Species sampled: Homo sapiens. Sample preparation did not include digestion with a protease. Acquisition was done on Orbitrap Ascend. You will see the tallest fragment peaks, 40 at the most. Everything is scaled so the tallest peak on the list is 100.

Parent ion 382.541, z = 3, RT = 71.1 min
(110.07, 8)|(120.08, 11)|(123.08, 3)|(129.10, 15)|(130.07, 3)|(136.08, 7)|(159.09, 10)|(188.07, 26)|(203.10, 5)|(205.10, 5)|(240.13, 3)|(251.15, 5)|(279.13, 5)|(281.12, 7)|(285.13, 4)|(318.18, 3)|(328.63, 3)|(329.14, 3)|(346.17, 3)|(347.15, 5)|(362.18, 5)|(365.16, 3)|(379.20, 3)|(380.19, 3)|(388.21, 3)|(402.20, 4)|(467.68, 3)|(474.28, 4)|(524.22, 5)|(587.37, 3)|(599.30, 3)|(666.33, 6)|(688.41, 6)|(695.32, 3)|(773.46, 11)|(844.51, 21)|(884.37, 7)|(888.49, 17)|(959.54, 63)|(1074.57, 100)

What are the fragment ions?
y1 (205.10) | y2 (318.18) | y3 (474.28) | y4 (587.37) | y5 (688.41) | y6 (844.51) | y7 (959.54) | y8 (1074.57) | imm(W) (159.09)

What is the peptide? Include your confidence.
{"ADDRTIRIW": "very high"}